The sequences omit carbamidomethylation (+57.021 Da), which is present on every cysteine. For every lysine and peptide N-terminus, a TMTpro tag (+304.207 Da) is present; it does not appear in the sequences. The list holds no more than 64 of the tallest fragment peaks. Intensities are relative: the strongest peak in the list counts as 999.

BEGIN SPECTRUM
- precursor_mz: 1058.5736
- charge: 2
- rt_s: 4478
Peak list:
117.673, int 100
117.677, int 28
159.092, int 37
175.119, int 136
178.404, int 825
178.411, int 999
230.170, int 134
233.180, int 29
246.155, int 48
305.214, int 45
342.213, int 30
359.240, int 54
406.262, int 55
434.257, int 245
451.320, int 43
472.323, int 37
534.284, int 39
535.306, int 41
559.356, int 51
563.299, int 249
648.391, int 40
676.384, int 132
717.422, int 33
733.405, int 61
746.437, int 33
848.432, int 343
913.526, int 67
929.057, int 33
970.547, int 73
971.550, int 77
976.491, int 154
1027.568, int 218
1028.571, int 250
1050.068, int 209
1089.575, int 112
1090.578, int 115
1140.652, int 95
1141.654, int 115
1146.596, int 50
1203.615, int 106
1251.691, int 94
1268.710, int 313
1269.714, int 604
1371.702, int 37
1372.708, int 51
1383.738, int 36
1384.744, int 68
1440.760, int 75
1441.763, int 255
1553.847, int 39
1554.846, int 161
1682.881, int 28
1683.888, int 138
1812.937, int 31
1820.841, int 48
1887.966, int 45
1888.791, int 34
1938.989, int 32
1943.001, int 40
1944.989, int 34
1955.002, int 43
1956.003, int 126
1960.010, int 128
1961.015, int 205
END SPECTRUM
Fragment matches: y_1 175.119; y_2 246.155; y_3 359.240; y_4 472.323; y_5 559.356; y_8 913.526; y_9 970.547; y_10 1027.568; y_11 1140.652; y_12 1268.710; y_13 1383.738; y_14 1440.760; y_15 1553.847; y_16 1682.881; b_1 434.257; b_2 563.299; b_3 676.384; b_4 733.405; b_5 848.432; b_6 976.491; b_7 1089.575; b_8 1146.596; b_9 1203.615; b_11 1371.702; y_3-NH3 342.213; y_12-NH3 1251.691; a_1 406.262; a_2 535.306; a_3 648.391; immonium W 159.092; whole tag 305.214; y_9 13C 971.550; y_10 13C 1028.571; b_7 13C 1090.578; y_11 13C 1141.654; b_11 13C 1372.708
Assignment: EELGDQIGGPAWSLLAR [near certain, 99%]
Theoretical neutral mass: 2115.1285 Da | Precursor mass error: +2.0 ppm | Bond coverage: 15 of 16 | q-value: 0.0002 | Source protein: Delta-like protein 3 (DLL3, Q9NYJ7) | Position in protein: 129-145 | Neutral mass: 2115.133 Da | Order not shown by the fragments: P10-A11

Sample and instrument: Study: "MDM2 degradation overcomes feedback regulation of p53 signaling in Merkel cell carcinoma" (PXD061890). Derived from Homo sapiens. Protease for the digest: trypsin. The instrument was Orbitrap Fusion Lumos, and the fragmentation method was HCD.